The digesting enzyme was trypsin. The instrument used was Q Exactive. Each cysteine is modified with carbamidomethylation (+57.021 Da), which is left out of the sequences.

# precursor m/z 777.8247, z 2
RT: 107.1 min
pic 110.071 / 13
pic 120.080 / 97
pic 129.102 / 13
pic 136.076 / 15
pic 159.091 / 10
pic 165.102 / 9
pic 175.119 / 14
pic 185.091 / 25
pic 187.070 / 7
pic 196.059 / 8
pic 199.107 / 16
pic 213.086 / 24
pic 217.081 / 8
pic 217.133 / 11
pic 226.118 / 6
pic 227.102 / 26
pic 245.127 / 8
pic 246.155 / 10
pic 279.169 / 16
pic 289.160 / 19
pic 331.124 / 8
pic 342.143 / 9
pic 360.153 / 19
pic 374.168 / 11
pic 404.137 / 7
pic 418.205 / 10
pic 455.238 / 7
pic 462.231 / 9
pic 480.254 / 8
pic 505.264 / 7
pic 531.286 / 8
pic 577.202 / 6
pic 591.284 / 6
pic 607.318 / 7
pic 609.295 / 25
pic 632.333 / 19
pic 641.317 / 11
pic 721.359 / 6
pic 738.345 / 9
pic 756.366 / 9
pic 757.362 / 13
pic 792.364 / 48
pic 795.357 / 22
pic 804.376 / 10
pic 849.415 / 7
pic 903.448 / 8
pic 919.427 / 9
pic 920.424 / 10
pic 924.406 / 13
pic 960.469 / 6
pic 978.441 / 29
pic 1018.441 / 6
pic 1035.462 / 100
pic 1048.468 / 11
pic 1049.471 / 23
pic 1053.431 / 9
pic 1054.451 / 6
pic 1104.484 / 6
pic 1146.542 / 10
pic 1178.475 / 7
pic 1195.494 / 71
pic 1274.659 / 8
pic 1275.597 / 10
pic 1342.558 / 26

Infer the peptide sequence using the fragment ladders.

The 2+ precursor at m/z 777.8247 corresponds to a neutral mass of 1553.635 Da.

y ladder as read from the C-terminus, with water plus a proton (19.018) as the base:
y1 175.119: +156.101 = R
y2 289.160: +114.041 = N
y3 418.205: +129.045 = E
y4 531.286: +113.081 = L/I
y5 632.333: +101.047 = T
y6 792.364: +160.031 = C(+57.02)
y7 978.441: +186.077 = W
y8 1035.462: +57.021 = G
y9 1195.494: +160.032 = C(+57.02)
y10 1342.558: +147.064 = F
Between the last y ion and the whole peptide (MH+): 212.08 = a gap, perhaps D + P

The b ions, taken from the N-terminus, build up from a proton (1.007):
b2 213.086: +212.079 = a gap, perhaps D + P
b3 360.153: +147.067 = F
b5 577.202: +217.049 = a gap, perhaps C(+57.02) + G

Partial sequence: [gap 212.079]FCGWCTLENR. L is written for L/I.

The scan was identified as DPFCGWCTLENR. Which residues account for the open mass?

212.079 = DP (calculated 212.080)
Peptide mass: 1553.639 Da (calculated).

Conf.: 0.99
Matched peaks: y8 1035.462, imm. F 120.080, y9 1195.494, y6 792.364, y7 978.441, y10 1342.558, a2 185.091, b2 213.086, y2 289.160, b3 360.153, y5 632.333, y1 175.119, internal PF-CO 217.133, y3 418.205, imm. W 159.091, b3-H2O 342.143, y4 531.286, internal PF 245.127, y9-NH3 1178.475, internal CGW 404.137, y8-NH3 1018.441, b5 577.202
Probable co-eluting peptide: LTGHAEFYEPEFL (2+), giving y2 279.169, b5 480.254, y4 505.264, b6 609.295, b7 756.366, b8 919.427, b9 1048.468